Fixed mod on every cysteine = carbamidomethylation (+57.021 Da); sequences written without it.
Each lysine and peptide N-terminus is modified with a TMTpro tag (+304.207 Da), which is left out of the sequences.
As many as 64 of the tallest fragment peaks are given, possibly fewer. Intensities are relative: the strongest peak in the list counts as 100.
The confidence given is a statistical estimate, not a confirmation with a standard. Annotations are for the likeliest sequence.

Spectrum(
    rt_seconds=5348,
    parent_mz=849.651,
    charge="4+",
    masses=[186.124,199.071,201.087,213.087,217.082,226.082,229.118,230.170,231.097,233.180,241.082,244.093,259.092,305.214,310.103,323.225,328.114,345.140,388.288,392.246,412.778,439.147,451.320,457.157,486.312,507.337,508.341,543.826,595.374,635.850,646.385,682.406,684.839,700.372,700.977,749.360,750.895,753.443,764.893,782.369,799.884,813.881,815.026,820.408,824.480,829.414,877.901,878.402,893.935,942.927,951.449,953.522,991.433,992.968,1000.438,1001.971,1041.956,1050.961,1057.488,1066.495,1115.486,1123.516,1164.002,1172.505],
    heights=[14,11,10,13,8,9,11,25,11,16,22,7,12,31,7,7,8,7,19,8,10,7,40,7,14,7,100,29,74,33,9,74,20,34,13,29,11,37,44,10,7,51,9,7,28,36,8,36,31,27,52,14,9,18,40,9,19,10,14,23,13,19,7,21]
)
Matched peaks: y1 +K 451.320, y2 +G 508.341, y3 +S 595.374, y4 +S 682.406, y5 +A 753.443, y6 +A 824.480, y7 +E 953.522, b1 +S 392.246, b2 2+ +K 412.778, b3 2+ +F 486.312, b4 2+ +D 543.826, b6 2+ +S[Phospho]D 684.839, b7 2+ +E 749.360, b8 2+ +E 813.881, b9 2+ +E 878.402, b10 2+ +E 942.927, b11 2+ +D 1000.438, b12 2+ +T 1050.961, b13 2+ +E 1115.486, b14 2+ +N 1172.505, b6-H3PO4 2+ 635.850, b7-H3PO4 2+ 700.372, b8-H3PO4 2+ 764.893, b9-H3PO4 2+ 829.414, b10-H3PO4 2+ 893.935, b11-H3PO4 2+ 951.449, b11-H2O 2+ 991.433, b12-H3PO4 2+ 1001.971, b12-H2O 2+ 1041.956, b13-H3PO4 2+ 1066.495, b14-H3PO4 2+ 1123.516, internal-DT-H2O 199.071, internal-EA 201.087, internal-TE-H2O 213.087, internal-DT 217.082, internal-EN-H2O 226.082, internal-VE 229.118, internal-TE 231.097, internal-EE-H2O 241.082, internal-EN 244.093, internal-EE 259.092, internal-TEN 345.140, cleaved tag 305.214
Sequences that fit: {"SKFDS[Phospho]DEEEEDTENVEAASSGK": "99%"}
Modifications: phosphorylation on S5
Chemical formula: C120[13C]21H223N28[15N]6O59P
Share of listed intensity explained: 83%
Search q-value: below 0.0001
Taxon: Homo sapiens
Precursor neutral mass: 3394.575 Da
Order not fixed by the main ion series: S5-D6

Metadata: The sample was obtained from Homo sapiens. The sample: material: cortical organoids. The peptides result from digestion with trypsin. Instrument = Orbitrap Fusion Lumos; fragmentation = HCD.